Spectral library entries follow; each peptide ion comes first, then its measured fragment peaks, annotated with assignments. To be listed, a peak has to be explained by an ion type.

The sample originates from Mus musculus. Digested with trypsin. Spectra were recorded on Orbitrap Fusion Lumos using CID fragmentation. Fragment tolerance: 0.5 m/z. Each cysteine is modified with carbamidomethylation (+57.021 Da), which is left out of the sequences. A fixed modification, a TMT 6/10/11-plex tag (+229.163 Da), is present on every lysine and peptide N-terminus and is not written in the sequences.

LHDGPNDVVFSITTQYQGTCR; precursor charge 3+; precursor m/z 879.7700
[
335.15 9 y2
493.19 28 y4
589.20 54 b9²⁺
595.32 13 b3
621.37 34 y5
753.43 58 b12-H2O²⁺
813.40 100 b13²⁺
846.54 43 b6-NH3
863.37 82 b6 or b14²⁺
912.33 20 y7
1009.46 50 b16²⁺
]
How sure: 99%

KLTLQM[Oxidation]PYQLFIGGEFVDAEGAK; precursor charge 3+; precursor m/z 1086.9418
[
504.19 21 y3
704.29 19 y5
789.46 49 b9²⁺
819.32 36 y6
845.90 55 b10²⁺
919.91 100 b11²⁺
975.96 62 b12²⁺
1005.05 60 b13²⁺
1042.59 25 b5
1171.47 60 b16²⁺
1189.87 32 b6
1190.99 28 b6 13C
1251.64 31 y10
1278.53 35 b18²⁺
1308.76 76 y11
1309.73 55 y11 13C
1313.98 27 b19²⁺
1442.70 59 b22²⁺
]
How sure: 99%

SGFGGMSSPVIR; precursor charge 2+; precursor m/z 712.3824
[
271.17 8 y2-NH3
289.23 5 a1
317.24 12 b1
374.33 13 b2
484.29 20 y4
493.28 19 a3
521.25 20 b3
571.45 12 y5
578.19 21 b4
635.38 30 b5
658.43 12 y6
703.34 100 parent-H2O²⁺
766.32 26 b6
789.42 9 y7
835.40 8 b7-H2O
836.31 5 b7-H2O 13C
846.39 16 y8
853.30 21 b7
903.40 50 y9
904.25 6 y9 13C
912.40 6 a8
922.31 23 b8-H2O
940.36 63 b8
1107.54 50 y11
1108.60 8 y11 13C
1136.58 58 b10
1249.66 47 b11
]
How sure: 99%